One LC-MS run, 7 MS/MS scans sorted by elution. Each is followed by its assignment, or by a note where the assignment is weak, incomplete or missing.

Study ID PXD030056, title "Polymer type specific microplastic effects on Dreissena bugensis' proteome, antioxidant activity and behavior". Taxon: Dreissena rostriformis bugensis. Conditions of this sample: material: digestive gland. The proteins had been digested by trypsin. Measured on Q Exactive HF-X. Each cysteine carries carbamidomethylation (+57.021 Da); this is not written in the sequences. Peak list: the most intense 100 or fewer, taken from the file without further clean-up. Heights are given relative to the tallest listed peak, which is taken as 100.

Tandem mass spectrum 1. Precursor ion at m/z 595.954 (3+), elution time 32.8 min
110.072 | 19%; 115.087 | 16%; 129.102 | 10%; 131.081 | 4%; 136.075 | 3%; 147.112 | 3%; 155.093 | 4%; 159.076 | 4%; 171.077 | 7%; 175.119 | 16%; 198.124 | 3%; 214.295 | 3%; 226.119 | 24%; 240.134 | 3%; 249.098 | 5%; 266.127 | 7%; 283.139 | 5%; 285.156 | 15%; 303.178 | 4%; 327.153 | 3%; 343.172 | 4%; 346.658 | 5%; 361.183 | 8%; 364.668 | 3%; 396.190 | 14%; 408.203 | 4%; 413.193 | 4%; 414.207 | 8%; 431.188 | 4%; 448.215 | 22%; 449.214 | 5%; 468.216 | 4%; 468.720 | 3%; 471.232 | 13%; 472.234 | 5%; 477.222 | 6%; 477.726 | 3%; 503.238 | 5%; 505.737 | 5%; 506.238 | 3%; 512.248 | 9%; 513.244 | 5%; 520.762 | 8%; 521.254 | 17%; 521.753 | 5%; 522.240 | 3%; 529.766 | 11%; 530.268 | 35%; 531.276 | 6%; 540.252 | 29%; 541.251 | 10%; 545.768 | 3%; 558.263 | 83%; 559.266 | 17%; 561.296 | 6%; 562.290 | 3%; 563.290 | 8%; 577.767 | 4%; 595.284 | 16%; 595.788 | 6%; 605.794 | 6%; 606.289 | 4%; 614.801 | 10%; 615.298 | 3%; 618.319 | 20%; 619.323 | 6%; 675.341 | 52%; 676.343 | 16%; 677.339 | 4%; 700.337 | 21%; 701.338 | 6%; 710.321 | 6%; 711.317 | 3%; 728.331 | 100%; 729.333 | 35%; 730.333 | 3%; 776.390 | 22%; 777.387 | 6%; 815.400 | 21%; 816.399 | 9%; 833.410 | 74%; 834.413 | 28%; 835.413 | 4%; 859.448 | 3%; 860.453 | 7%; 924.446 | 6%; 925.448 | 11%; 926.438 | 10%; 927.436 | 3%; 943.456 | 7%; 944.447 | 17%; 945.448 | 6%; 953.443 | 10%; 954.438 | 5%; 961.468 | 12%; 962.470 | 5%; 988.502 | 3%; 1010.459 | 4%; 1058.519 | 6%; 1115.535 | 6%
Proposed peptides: not identified
Measured neutral mass: 1784.840 Da

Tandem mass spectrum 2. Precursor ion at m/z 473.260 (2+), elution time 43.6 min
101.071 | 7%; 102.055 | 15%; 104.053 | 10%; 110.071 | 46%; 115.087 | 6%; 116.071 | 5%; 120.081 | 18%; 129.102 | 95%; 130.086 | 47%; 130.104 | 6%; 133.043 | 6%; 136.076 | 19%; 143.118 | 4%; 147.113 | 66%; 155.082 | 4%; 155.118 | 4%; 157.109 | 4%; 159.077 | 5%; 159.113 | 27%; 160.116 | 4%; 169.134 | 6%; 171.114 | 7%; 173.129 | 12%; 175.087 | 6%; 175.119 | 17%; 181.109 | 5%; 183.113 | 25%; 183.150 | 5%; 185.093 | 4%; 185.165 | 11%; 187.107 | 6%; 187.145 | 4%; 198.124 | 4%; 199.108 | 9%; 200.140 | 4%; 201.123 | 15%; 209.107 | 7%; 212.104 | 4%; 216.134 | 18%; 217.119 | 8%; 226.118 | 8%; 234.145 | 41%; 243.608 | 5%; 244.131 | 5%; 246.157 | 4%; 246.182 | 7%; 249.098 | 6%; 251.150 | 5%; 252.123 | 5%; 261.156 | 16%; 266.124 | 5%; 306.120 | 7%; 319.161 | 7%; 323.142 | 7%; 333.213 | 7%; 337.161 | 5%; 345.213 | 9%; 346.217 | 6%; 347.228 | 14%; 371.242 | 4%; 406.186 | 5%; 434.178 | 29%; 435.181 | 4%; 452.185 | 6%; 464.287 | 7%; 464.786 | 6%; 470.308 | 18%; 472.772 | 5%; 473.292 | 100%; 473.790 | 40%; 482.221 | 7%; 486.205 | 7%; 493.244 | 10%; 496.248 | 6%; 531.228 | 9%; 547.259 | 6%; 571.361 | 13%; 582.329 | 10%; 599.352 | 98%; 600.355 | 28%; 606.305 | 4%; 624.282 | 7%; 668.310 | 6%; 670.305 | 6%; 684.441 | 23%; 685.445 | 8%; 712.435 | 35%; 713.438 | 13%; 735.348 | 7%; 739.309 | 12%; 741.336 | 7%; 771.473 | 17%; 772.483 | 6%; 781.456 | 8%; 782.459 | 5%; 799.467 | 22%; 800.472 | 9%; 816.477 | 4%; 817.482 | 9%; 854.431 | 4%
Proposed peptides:
  HAYNISIK	tentative
Measured neutral mass: 944.505 Da
Interpreted peaks: {"129.10": "y1-H2O+", "147.11": "y1+", "130.09": "y1-NH3+", "110.07": "immonium H", "136.08": "immonium Y", "347.23": "y3+", "486.21": "b4+", "209.11": "b2+", "668.31": "b6-H2O+", "130.10": "y1-H2O+ M+1", "243.61": "b4++", "181.11": "a2+"}
Another precursor seems to contribute: EVAQHLASTYGDK (3+), giving y3+ 319.16, y4+ 482.22, y6+ 670.31, y7+ 741.34

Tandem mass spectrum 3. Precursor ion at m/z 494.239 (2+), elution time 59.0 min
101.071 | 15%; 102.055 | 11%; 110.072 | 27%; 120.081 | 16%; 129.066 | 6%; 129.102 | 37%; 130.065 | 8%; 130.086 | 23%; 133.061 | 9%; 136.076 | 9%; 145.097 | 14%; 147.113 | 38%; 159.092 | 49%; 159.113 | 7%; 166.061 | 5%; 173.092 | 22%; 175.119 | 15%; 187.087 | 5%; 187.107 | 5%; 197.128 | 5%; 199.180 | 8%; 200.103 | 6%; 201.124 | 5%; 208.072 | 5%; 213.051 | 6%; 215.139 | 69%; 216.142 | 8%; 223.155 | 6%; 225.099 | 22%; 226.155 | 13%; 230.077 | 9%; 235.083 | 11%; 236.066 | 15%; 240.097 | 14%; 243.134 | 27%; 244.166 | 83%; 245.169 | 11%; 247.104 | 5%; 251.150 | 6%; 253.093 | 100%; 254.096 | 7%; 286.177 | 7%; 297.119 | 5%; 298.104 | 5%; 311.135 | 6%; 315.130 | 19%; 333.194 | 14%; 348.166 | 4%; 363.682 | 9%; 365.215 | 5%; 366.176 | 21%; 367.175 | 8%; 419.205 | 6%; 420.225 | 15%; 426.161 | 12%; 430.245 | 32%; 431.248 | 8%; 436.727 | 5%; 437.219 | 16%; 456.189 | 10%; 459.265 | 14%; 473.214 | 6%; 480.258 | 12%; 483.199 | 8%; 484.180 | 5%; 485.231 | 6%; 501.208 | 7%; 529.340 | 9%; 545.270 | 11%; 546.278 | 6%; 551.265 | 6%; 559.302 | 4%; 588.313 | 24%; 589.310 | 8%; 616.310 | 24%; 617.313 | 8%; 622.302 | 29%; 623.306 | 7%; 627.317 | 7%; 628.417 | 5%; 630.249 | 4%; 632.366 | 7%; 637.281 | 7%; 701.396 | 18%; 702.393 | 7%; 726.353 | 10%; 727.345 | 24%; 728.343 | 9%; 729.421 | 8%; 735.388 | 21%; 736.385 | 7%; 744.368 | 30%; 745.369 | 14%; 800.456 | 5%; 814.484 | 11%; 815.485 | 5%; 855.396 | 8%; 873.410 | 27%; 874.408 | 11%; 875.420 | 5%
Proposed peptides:
  DHIAM(+15.99)AWK	fairly confident
Calculated mass: 986.4644 Da | Backbone bonds with an ion: 6 of 7 | Source protein: Phospholipase B-like (DPMN_083818, A0A9D4BIT9) | Position in protein: 90-97 | Measured neutral mass: 986.463 Da
Interpreted peaks: {"253.09": "b2+", "159.09": "immonium W", "147.11": "y1+", "129.10": "y1-H2O+", "622.30": "y5+", "110.07": "immonium H", "130.09": "y1-NH3+", "225.10": "a2+", "735.39": "y6+", "366.18": "b3+", "437.22": "b4+", "333.19": "y2+", "235.08": "b2-H2O+", "637.28": "b6-H2O+", "736.39": "y6+ M+1", "623.31": "y5+ M+1", "254.10": "b2+ M+1", "419.21": "b4-H2O+", "551.27": "y4+", "485.23": "parent-H2O++", "436.73": "y7++", "348.17": "b3-H2O+"}

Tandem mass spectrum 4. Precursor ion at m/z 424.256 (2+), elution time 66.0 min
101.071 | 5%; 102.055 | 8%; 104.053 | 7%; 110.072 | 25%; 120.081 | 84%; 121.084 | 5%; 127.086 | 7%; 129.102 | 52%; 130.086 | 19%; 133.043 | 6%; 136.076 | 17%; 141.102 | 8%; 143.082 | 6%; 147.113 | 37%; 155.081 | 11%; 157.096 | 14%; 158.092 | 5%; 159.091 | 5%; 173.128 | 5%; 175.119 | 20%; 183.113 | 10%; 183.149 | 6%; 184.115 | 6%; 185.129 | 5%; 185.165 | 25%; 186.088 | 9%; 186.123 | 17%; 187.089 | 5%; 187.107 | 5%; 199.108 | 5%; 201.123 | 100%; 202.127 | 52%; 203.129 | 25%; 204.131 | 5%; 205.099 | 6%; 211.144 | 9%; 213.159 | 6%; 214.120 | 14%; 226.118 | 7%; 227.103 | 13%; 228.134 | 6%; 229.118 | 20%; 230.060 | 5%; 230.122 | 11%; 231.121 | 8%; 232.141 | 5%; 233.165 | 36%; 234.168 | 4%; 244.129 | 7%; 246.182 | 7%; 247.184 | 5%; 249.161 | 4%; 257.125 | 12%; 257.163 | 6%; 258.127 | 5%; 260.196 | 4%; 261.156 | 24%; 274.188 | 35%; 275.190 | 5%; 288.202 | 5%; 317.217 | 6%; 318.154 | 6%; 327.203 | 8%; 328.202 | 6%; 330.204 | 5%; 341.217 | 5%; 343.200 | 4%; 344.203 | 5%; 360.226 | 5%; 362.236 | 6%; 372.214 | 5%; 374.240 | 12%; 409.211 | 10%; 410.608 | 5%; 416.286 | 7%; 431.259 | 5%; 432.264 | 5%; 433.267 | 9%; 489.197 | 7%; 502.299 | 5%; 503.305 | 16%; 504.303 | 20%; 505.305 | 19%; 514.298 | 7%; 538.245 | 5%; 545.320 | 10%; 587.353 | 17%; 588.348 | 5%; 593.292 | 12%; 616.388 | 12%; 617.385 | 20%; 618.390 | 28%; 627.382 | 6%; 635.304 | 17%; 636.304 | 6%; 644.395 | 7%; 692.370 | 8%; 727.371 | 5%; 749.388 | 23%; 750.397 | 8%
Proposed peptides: no confident match
Measured neutral mass: 846.497 Da

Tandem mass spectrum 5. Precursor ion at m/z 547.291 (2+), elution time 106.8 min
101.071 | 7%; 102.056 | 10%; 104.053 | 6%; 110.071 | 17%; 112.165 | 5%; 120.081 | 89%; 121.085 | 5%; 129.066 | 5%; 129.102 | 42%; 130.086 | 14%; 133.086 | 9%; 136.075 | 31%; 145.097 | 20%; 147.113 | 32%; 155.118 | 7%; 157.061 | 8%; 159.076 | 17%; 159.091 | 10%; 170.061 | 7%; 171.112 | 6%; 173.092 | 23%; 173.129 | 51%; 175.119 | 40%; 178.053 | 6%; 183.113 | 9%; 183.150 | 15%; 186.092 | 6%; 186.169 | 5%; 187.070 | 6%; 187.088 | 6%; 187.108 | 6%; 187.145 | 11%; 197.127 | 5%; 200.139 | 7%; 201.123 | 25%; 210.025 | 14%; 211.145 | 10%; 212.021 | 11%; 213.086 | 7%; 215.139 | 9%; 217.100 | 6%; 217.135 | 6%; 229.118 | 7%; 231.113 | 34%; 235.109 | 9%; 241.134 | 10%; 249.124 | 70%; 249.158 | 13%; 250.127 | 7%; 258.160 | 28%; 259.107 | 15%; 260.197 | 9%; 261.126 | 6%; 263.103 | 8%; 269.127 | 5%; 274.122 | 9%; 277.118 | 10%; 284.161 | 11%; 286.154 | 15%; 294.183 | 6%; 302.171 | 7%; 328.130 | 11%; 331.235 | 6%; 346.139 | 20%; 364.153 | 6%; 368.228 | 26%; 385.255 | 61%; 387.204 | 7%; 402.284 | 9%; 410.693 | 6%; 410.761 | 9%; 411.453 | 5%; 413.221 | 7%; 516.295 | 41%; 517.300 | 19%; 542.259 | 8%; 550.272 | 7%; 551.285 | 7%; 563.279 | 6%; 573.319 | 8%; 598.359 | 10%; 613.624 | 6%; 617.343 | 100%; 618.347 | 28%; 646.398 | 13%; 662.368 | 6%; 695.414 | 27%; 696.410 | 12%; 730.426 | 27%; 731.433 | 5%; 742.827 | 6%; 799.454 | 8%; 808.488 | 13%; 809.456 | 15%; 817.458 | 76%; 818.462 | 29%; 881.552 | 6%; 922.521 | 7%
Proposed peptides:
  EFSLTMPIR	fairly confident
Calculated mass: 1092.5638 Da | Backbone bonds with an ion: 6 of 8 | Measured neutral mass: 1092.567 Da
Interpreted peaks: {"617.34": "y5+", "120.08": "immonium F", "817.46": "y7+", "249.12": "a2+", "385.26": "y3+", "173.13": "int SL-CO", "516.30": "y4+", "175.12": "y1+", "818.46": "y7+ M+1", "618.35": "y5+ M+1", "730.43": "y6+", "368.23": "y3-NH3+", "201.12": "int SL", "346.14": "b3-H2O+", "517.30": "y4+ M+1", "259.11": "b2-H2O+", "183.15": "int PI-CO", "187.15": "int LT-CO", "284.16": "int SLT-H2O", "211.15": "int PI", "102.06": "a1+", "277.12": "b2+", "235.11": "int FS", "215.14": "int LT", "183.11": "int SL-H2O", "799.45": "y7-H2O+", "250.13": "a2+ M+1", "302.17": "int SLT", "364.15": "b3+", "104.05": "immonium M", "121.09": "immonium F M+1", "731.43": "y6+ M+1", "197.13": "int LT-H2O"}

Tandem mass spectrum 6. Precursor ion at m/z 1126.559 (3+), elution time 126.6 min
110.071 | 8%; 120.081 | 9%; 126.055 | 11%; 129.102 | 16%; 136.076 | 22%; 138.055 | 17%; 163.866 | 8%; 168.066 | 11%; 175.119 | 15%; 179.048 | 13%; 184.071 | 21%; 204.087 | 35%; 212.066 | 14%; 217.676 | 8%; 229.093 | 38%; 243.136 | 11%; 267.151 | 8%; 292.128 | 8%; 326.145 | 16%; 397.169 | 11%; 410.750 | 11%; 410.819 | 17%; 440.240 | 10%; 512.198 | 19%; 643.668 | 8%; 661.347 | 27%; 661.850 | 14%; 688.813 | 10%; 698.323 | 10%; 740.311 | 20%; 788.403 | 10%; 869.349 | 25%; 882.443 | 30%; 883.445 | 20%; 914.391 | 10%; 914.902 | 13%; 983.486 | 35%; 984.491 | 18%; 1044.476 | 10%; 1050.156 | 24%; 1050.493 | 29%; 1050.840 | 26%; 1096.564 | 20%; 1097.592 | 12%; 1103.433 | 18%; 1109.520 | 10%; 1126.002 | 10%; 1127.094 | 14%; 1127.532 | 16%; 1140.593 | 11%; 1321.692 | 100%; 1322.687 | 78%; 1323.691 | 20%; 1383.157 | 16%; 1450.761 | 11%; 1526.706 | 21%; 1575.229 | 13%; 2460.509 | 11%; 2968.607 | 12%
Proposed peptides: unassigned
Measured neutral mass: 3376.655 Da

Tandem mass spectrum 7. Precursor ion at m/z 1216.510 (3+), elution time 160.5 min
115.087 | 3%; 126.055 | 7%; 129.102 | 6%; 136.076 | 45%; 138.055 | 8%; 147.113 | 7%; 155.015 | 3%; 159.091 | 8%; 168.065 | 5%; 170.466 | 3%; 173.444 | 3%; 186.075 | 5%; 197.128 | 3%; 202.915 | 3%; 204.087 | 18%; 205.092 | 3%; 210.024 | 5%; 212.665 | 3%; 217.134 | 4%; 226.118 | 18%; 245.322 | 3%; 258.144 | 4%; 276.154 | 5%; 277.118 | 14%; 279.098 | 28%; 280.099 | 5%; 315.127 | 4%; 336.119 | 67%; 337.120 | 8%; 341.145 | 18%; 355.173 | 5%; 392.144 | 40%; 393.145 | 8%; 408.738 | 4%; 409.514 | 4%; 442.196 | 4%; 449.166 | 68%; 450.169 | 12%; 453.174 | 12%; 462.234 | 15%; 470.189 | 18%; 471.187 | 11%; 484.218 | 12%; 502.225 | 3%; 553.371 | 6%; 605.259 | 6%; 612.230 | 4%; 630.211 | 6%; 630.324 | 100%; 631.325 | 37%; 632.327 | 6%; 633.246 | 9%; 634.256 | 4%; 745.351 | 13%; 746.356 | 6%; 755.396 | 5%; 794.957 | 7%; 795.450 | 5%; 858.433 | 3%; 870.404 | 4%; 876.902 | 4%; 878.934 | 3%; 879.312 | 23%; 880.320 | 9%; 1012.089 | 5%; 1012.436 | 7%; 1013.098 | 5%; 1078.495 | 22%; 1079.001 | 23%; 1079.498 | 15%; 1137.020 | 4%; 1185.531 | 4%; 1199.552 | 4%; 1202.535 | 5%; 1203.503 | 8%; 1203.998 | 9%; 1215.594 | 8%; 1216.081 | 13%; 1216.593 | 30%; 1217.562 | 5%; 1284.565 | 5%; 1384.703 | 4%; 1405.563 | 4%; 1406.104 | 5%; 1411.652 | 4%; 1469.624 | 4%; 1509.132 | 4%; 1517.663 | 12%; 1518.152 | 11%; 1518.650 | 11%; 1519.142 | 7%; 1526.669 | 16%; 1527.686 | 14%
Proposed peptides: unidentified
Measured neutral mass: 3646.508 Da